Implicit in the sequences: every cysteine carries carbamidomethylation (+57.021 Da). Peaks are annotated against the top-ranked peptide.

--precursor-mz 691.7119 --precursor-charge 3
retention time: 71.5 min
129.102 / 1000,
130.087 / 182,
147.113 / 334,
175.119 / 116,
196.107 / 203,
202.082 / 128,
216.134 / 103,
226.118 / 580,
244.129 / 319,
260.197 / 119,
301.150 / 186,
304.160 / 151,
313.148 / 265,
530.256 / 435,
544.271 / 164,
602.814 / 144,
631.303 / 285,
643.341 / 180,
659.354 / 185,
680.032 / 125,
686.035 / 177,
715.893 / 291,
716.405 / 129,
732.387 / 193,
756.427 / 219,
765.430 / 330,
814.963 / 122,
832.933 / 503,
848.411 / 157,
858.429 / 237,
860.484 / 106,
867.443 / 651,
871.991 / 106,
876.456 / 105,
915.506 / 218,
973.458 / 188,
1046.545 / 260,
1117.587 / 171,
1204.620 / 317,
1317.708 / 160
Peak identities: 129.102 = y1-H2O+, 130.087 = y1-NH3+, 147.113 = y1+, 202.082 = SN internal, 216.134 = a2+, 226.118 = b2-H2O+, 244.129 = b2+, 260.197 = y2+, 301.150 = SNV internal, 313.148 = b3-H2O+, 544.271 = b5+, 602.814 = y11++, 643.341 = b6+, 659.354 = y12++, 686.035 = precursor-NH3+++, 715.893 = y13++, 732.387 = y6+, 756.427 = b7+, 765.430 = y14++, 814.963 = y15++, 860.484 = y7+, 871.991 = y16++, 915.506 = y17++, 1046.545 = y9+, 1117.587 = y10+, 1204.620 = y11+, 1317.708 = y12+
Peptide call: (fo)-SKSNVVLLSAGEKNEQTIK
Assignment confidence: 80%
Not ruled out: none

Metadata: The sample is from Mus musculus. Sample details: genotype: wild type; material: spleen; extract: integral membrane fraction (carbonate-extracted); time: adult. Enzymatic digestion was performed using trypsin.